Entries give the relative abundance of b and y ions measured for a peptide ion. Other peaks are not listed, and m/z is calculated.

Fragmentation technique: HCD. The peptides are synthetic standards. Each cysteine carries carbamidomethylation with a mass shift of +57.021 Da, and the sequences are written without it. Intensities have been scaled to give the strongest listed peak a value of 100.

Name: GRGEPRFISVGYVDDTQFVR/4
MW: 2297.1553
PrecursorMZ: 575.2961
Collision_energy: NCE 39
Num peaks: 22
175.1190 29 y(1)
214.1299 4 b(2)
274.1874 11 y(2)
327.1775 6 b(6)^2+
386.2122 1 b(11)^3+
400.1939 19 b(4)
400.7117 3 b(7)^2+
421.2558 28 y(3)
457.2538 3 b(8)^2+
500.7698 17 b(9)^2+
549.3143 21 y(4)
550.3040 14 b(10)^2+
578.8147 100 b(11)^2+
650.3621 24 y(5)
660.3464 49 b(12)^2+
709.8806 3 b(13)^2+
765.3890 14 y(6)
767.3940 8 b(14)^2+
824.9075 9 b(15)^2+
880.4159 26 y(7)
979.4843 3 y(8)
1156.6222 2 b(11)

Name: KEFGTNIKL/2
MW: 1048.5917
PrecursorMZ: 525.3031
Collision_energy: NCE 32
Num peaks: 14
132.1019 10 y(1)
258.1448 19 b(2)
260.1969 100 y(2)
373.2809 10 y(3)
405.2133 19 b(3)
487.3239 5 y(4)
563.2824 14 b(5)
588.3715 5 y(5)
645.3930 24 y(6)
677.3253 62 b(6)
790.4094 90 b(7)
792.4614 76 y(7)
918.5043 10 b(8)
921.5040 48 y(8)